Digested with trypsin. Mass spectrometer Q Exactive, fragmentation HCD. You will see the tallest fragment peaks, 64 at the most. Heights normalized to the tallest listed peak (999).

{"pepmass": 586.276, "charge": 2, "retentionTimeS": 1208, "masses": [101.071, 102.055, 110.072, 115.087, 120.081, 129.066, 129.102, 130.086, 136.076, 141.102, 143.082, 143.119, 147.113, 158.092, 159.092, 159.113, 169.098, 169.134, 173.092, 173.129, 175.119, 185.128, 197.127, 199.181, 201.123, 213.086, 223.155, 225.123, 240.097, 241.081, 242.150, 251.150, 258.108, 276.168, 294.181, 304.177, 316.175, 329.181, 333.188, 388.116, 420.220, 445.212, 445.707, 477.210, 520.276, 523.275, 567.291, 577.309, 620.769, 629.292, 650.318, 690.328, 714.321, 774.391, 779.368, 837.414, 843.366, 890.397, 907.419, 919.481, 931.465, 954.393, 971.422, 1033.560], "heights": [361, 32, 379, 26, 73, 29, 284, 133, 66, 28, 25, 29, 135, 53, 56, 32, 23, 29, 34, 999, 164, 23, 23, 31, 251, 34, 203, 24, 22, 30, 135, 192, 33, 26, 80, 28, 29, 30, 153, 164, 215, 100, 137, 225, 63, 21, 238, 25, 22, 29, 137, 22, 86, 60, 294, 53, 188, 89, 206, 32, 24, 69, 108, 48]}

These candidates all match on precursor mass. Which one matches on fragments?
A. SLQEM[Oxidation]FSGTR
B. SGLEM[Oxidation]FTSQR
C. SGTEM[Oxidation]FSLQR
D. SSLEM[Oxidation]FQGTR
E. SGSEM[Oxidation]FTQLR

Option A, SLQEM[Oxidation]FSGTR.

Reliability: 0.99
Assignments:
m/z 101.071: Q immonium
m/z 102.055: E immonium
m/z 120.081: F immonium
m/z 158.092: y1-NH3
m/z 173.129: a2
m/z 175.119: y1
m/z 201.123: b2
m/z 240.097: int(QE-H2O)
m/z 242.150: int(LQ)
m/z 258.108: int(QE)
m/z 276.168: y2
m/z 329.181: b3
m/z 333.188: y3
m/z 420.220: y4
m/z 477.210: y8-H2O^2+
m/z 567.291: y5
m/z 714.321: y6
m/z 779.368: y7-CH4SO
m/z 843.366: y7
m/z 954.393: y8-NH3
m/z 971.422: y8